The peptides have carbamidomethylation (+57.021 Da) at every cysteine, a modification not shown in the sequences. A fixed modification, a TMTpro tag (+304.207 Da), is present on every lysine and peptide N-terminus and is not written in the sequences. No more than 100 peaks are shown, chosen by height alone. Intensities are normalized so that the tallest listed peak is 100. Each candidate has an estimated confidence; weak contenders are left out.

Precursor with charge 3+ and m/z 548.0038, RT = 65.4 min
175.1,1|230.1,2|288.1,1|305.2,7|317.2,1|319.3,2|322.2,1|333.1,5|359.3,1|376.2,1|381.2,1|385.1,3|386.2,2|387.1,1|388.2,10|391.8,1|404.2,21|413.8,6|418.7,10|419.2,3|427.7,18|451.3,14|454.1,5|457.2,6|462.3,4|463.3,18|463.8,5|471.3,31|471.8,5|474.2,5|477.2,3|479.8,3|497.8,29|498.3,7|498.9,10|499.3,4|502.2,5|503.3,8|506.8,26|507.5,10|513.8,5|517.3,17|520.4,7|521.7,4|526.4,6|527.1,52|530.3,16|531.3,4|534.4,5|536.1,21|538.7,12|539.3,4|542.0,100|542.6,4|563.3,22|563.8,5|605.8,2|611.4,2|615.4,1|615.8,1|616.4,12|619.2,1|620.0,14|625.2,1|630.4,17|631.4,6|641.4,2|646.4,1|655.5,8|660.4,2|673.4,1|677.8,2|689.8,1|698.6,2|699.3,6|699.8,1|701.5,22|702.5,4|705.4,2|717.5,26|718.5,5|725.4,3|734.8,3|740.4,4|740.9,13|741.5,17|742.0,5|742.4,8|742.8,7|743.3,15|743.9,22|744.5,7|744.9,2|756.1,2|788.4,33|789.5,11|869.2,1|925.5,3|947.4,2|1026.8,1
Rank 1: VVLTHSALLASAR
Confidence: confident, 99%
Mods: only the fixed ones
Chemical formula: C67[13C]7H129N19[15N]2O20
Precursor mass error: -0.2 ppm
Matched intensity: 52%
Source protein: Long-chain-fatty-acid--CoA ligase (KY5_0026c, A0A291QNQ9)
Taxon: Streptomyces formicae
Observed mass: 1640.990 Da
Stretches of unproven order: V1-V2, L9-A10, S11-R13
Fragment ions:
333.1	y3
404.2	y4 or b1
427.7	b5 2+
463.3	y9 2+
471.3	b6 2+
497.8	b7-H2O 2+
503.3	b2
506.8	b7 2+
513.8	y10 2+
517.3	y5
542.0	p-H2O 3+
563.3	b8 2+
616.4	b3
620.0	y12 2+ or b9 2+
630.4	y6
631.4	y6 M+1
655.5	b10 2+
701.5	y7
702.5	y7 M+1
717.5	b4
718.5	b4 M+1
788.4	y8
789.5	y8 M+1
925.5	y9

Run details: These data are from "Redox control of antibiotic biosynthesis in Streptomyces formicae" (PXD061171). The sample derives from Streptomyces formicae. Recorded for this sample: material: whole-cell biomass; medium: SFM agar; time: 5 days growth. The proteins had been digested by trypsin. Which instrument and fragmentation? Orbitrap Eclipse and CID. Expect fragment mass errors of up to 0.5 m/z.